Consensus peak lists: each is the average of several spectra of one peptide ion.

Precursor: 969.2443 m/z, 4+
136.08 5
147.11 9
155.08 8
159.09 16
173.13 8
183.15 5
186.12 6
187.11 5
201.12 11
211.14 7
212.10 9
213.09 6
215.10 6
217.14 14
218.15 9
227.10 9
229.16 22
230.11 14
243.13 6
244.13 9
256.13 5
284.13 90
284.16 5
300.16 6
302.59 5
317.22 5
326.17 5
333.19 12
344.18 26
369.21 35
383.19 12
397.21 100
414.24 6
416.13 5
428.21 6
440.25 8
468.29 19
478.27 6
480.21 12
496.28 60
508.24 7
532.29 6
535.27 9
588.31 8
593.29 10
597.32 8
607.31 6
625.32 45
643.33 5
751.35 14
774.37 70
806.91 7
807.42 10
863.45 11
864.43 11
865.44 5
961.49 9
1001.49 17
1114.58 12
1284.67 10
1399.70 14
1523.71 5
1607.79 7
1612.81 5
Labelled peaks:
mz,ion
136.08,immonium Y
147.11,y1
159.09,immonium W
333.19,y2
535.27,y4
751.35,y6
806.91,y15^2
807.42,y15^2+i
863.45,y16^2
864.43,y7
865.44,y7+i
961.49,y18-18^2
1001.49,y8
1114.58,y9
1284.67,y11
1399.70,y12
1612.81,y15
Sequence: E[-18.0106]GMEVKGIVKNLTDYGAFVDLGGVDGLLHITDMAWK [90%]
Modified residues: cyclisation to pyroglutamate on E1 | Calculated monoisotopic mass: 3872.9481 Da | Share of listed intensity explained: 19% | Protein: Small ribosomal subunit protein bS1 (rpsA, P0AG67) | Residues: 191-226 | Order not fixed by the main ion series: E1-D20, G22-V24, G26-L27, T31-D32, M33-A34

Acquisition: Organism: Escherichia coli. Fragmentation = HCD.